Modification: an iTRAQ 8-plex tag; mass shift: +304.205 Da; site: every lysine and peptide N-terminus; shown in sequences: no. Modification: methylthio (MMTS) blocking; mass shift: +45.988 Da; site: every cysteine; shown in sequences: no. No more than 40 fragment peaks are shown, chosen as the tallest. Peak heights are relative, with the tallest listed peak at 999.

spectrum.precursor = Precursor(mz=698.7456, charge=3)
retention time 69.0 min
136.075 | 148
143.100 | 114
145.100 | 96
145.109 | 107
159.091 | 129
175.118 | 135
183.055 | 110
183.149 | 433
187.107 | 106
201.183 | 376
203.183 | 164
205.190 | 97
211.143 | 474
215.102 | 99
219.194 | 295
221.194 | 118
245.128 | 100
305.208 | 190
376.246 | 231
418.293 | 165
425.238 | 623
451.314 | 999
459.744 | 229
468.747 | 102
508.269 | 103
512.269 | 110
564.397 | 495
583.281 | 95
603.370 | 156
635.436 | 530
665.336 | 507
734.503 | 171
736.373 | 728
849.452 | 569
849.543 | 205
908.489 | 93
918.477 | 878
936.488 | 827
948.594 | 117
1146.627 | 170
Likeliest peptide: ASSDALSPLVDVALK 0.99
Modifications: only the fixed ones
Molecular formula: C79[13C]14H160N22[15N]2O29
Monoisotopic mass: 2093.2193 Da
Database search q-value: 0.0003
Neutral mass: 2093.215 Da
Residues the ladder does not order: S2-D4, P8-L9, V10-D11
Assigned peaks:
| m/z | ion |
|---|---|
| 183.149 | internal PL-CO |
| 187.107 | internal VD-CO |
| 211.143 | internal PL |
| 215.102 | internal VD |
| 376.246 | b1 |
| 425.238 | internal PLVD |
| 451.314 | y1 |
| 564.397 | y2 |
| 635.436 | y3 |
| 665.336 | b4 |
| 734.503 | y4 |
| 736.373 | b5 |
| 849.452 | b6 |
| 908.489 | a7 |
| 918.477 | b7-H2O |
| 936.488 | b7 |
| 948.594 | y6 |
| 1146.627 | b9 |

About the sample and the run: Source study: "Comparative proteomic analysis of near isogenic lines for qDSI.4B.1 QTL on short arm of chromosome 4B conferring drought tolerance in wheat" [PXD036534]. Sample organism: Triticum aestivum. Experimental condition: strain: near-isogenic line pair qDSI.4B.1-8; material: flag leaf; time: 7 days after anthesis; fraction: 8. Proteolysis was carried out with trypsin. Acquisition instrument: Q Exactive HF.